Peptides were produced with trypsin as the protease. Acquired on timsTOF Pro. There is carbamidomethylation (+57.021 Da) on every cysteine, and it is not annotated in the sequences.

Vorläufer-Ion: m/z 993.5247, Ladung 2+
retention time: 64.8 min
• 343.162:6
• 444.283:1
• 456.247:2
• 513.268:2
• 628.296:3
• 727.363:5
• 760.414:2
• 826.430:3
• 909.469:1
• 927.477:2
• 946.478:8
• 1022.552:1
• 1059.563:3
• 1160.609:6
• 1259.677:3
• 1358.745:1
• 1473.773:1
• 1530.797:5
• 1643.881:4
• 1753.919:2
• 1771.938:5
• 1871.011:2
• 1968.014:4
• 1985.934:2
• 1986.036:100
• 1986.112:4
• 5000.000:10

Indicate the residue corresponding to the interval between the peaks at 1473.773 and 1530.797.
Taking the difference yields 57.024, in agreement with glycine (G), residue mass 57.021.

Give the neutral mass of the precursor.
By the relation M = (m/z − 1.00728) × 2, M is 1985.035 Da.

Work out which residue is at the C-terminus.
Lysine, K.

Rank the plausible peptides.
DVQIGDVVTIGECRPLSK [high]

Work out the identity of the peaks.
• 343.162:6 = b3
• 444.283:1 = y4
• 456.247:2 = b4
• 513.268:2 = b5
• 628.296:3 = b6
• 727.363:5 = b7
• 760.414:2 = y6
• 826.430:3 = b8
• 909.469:1 = b9-H2O
• 927.477:2 = b9
• 946.478:8 = y8
• 1022.552:1 = b10-H2O
• 1059.563:3 = y9
• 1160.609:6 = y10
• 1259.677:3 = y11
• 1358.745:1 = y12
• 1473.773:1 = y13
• 1530.797:5 = y14
• 1643.881:4 = y15
• 1753.919:2 = y16-H2O
• 1771.938:5 = y16
• 1871.011:2 = y17
• 1968.014:4 = ?
• 1985.934:2 = ?
• 1986.036:100 = prec
• 1986.112:4 = ?
• 5000.000:10 = ?

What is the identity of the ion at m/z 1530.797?
Identity of m/z 1530.797: y14 - the last 14 residues (GDVVTIGECRPLSK), charge 1+.